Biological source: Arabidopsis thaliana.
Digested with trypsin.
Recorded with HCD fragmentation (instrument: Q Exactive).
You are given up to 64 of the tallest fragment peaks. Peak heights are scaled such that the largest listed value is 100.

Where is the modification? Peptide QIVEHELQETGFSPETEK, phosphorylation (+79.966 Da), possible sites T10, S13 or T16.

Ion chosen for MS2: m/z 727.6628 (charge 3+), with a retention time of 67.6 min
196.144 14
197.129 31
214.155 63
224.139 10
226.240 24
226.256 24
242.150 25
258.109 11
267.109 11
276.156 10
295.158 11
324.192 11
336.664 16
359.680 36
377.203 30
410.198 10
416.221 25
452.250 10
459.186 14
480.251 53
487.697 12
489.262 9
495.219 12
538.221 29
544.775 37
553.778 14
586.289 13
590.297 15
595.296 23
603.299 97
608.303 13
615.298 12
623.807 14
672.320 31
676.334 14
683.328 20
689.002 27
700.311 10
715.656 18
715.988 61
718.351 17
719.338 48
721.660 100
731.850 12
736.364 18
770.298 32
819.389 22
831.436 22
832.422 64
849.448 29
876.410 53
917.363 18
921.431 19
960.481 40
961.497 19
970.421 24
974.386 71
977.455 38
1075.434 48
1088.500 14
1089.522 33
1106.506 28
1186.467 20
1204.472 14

Result: site S13, QIVEHELQETGFS(+79.97)PETEK. y6 at 770.298, y7 at 917.363 and y8 at 974.386: consistent with S13, not with T10. Agreement with y3 at 377.203 and y5 at 603.299 is found for S13 but not for T16.

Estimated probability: 99%
Fragment ions: a2 214.155 | b2-H2O 224.139 | b2 242.150 | int(QE) 258.109 | int(EH) 267.109 | y2 276.156 | b5-H2O++ 295.158 | b3-NH3 324.192 | y6-H3PO4++ 336.664 | b6-H2O++ 359.680 | y3 377.203 | y7-H3PO4++ 410.198 | b7-H2O++ 416.221 | b4-H2O 452.250 | y7++ 459.186 | b8-H2O++ 480.251 | y8++ 487.697 | int(VEHE) 495.219 | y9++ 538.221 | b9-H2O++ 544.775 | b9++ 553.778 | b5-NH3 590.297 | b10-H2O++ 595.296 | y5 603.299 | b11-H2O++ 623.807 | y6-H3PO4 672.320 | b6-H2O 718.351 | b6-NH3 719.338 | prec-H2O+++ 721.660 | b6 736.364 | y6 770.298 | y7-H3PO4 819.389 | b7-H2O 831.436 | b7-NH3 832.422 | b7 849.448 | y8-H3PO4 876.410 | y7 917.363 | y16-H3PO4++ 921.431 | b8-NH3 960.481 | y16++ 970.421 | y8 974.386 | y9-H3PO4 977.455 | y9 1075.434 | b9-NH3 1089.522 | y10-H3PO4 1106.506 | y10-H2O 1186.467 | y10 1204.472